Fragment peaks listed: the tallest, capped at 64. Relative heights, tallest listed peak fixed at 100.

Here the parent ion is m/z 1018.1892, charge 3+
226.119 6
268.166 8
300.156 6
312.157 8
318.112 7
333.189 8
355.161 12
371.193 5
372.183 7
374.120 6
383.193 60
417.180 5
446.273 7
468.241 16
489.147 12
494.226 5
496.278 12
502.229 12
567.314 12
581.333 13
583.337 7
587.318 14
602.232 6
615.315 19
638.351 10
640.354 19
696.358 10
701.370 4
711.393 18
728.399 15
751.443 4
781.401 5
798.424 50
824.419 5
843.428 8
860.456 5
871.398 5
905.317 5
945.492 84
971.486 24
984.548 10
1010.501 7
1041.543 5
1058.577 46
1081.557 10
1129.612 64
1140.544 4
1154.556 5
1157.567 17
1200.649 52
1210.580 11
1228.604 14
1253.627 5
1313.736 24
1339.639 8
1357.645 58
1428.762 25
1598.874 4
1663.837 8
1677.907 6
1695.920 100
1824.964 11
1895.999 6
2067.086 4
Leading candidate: FPQEIIDQWAEPGLDLAALFSAGHLGTR
Estimated probability: 0.98
Alternative assignments: -
Formula: C140H210N36O41 | Calculated monoisotopic mass: 3051.5454 Da | Bonds covered: 21 of 27 | Organism: Streptomyces rimosus
Marked peaks: 226.119: internal PQ, 268.166: internal PGL, 300.156: internal DLA, 333.189: y3, 355.161: internal PQE, 371.193: internal QEI, 383.193: internal PGLD, 446.273: y4, 496.278: internal PGLDL, 502.229: b4, 567.314: internal PGLDLA, 581.333: internal PQEII, 583.337: y5, 587.318: a5, 615.315: b5, 640.354: y6, 696.358: internal PQEIID, 711.393: y7, 728.399: b6, 781.401: y8-NH3, 798.424: y8, 843.428: b7, 945.492: y9, 971.486: b8, 1041.543: y20++, 1058.577: y10, 1129.612: y11, 1140.544: b9-NH3, 1157.567: b9, 1200.649: y12, 1228.604: b10, 1313.736: y13, 1339.639: b11-H2O, 1357.645: b11, 1428.762: y14, 1598.874: y16, 1677.907: y17-H2O, 1695.920: y17, 1824.964: y18, 1895.999: y19

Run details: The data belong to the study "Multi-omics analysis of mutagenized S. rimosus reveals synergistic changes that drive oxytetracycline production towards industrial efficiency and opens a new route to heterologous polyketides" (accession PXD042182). Species sampled: Streptomyces rimosus subsp. rimosus. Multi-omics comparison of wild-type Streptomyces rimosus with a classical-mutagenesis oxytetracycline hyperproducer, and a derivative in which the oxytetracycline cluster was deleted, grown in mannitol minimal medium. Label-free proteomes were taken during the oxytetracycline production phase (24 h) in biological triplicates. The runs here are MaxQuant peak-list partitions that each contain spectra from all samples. Sample conditions: material: cells. Cleaved with trypsin. Instrument | Q Exactive HF. Note that fragments of known charge are reported as if singly charged.